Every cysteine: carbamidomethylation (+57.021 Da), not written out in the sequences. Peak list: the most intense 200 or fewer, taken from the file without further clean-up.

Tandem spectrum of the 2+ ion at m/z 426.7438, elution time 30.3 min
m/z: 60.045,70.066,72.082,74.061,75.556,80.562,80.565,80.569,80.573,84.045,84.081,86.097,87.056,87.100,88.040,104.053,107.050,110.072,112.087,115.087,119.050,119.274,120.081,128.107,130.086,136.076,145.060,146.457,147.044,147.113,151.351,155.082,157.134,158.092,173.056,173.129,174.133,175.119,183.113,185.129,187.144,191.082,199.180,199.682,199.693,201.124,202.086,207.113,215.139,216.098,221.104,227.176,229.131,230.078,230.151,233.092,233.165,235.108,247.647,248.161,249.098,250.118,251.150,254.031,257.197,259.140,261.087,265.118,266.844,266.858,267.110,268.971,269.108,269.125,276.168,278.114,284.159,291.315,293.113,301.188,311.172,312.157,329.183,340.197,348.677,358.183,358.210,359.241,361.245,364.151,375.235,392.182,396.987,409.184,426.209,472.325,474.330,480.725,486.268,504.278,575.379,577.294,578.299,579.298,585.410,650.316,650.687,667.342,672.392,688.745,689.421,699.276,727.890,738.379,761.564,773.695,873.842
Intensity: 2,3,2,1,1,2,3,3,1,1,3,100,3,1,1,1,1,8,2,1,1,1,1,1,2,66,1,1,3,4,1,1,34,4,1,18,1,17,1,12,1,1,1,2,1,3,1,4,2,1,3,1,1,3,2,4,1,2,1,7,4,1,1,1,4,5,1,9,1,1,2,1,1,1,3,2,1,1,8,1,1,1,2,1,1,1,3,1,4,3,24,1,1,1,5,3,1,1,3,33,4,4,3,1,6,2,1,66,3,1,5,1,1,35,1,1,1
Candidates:
1. YNTLITK	very high
Elemental formula: C39H65N9O12
Theoretical neutral mass: 851.4753 Da
Precursor error: -2.6 ppm
Bonds covered: 6 of 6
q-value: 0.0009
Source protein: Uncharacterized protein (FUT82_04485, A0A0B7GW31)
Protein positions: 453-459
Residues the ladder does not order: none
Explained peaks: 86.097 is imm L/I, 136.076 is imm Y, 248.161 is y2, 689.421 is y6, 361.245 is y3, 575.379 is y5, 147.113 is y1, 87.056 is imm N, 84.081 is imm K-NH3, 672.392 is y6-NH3, 329.183 is int NTL, 130.086 is y1-NH3, 230.151 is y2-H2O, 278.114 is b2, 74.061 is imm T, 474.330 is y4, 311.172 is int NTL-H2O, 261.087 is b2-NH3, 87.100 is imm L/I iso1, 250.118 is a2
Apparently also in the isolation window: LAYEVTR, 2+, precursor 426.23. Ions: 175.119 is y1, 185.129 is b2, 276.168 is y2, 375.235 is y3, 504.278 is y4, 667.342 is y5, 738.379 is y6

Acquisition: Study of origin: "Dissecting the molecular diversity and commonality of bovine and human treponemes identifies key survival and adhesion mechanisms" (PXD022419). Sample details: organism: Treponema phagedenis; material: cell pellet. Proteolytic enzyme: trypsin. Spectra were acquired on Q Exactive.